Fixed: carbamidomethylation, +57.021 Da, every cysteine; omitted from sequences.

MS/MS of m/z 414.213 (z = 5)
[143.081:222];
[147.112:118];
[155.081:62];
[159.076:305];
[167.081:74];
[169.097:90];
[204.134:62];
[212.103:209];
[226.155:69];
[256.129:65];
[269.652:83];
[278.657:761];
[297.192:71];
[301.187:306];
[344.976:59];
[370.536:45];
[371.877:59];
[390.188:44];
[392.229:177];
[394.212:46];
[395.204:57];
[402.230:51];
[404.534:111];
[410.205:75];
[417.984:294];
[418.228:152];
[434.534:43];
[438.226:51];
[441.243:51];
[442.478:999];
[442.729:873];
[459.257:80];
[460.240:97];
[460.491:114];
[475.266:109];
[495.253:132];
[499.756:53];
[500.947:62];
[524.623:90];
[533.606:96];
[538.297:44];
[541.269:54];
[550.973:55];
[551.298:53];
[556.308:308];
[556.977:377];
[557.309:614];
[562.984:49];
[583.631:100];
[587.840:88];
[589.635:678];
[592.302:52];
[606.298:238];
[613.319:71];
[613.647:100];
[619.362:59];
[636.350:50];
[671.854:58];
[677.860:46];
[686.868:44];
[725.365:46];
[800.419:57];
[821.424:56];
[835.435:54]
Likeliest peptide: AASAPAKES[Phospho]PKKGAHPGTPGK, 0.95
PTMs: phosphorylation on S9; Molecular formula: C86H144N27O30P; Theoretical neutral mass: 2066.0310 Da; Source protein: Treacle protein (Tcof1, O08784); Residues: 786-806; Taxon: Mus musculus; Measured neutral mass: 2066.029 Da
Marked peaks:
| m/z | ion |
|---|---|
| 147.112 | y1 +K |
| 204.134 | y2 +G |
| 301.187 | y3 +P |
| 402.230 | y4 +T |
| 459.257 | y5 +G |
| 556.308 | y6 +P |
| 278.657 | y6 2+ |
| 821.424 | y9 +GAH |
| 475.266 | y10 2+ +K |
| 587.840 | y12 2+ +PK |
| 392.229 | y12 3+ |
| 533.606 | y15 3+ +KES[Phospho] |
| 835.435 | y16 2+ +A |
| 613.319 | y18 3+ +AP |
| 143.081 | b2 +AA |
| 589.635 | b18 3+ |
| 441.243 | y5-H2O |
| 538.297 | y6-H2O |
| 269.652 | y6-H2O 2+ |
| 686.868 | y14-H3PO4 2+ |
| 212.103 | b3-H2O |
| 256.129 | internal SAP |
| 297.192 | internal PAK |
| 410.205 | internal PGTPG |
| 619.362 | internal PKKGAH |
| 613.647 | y18 3+ iso1 |

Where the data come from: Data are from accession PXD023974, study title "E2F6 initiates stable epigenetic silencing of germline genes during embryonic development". Derived from Mus musculus. Measured on Q Exactive Plus.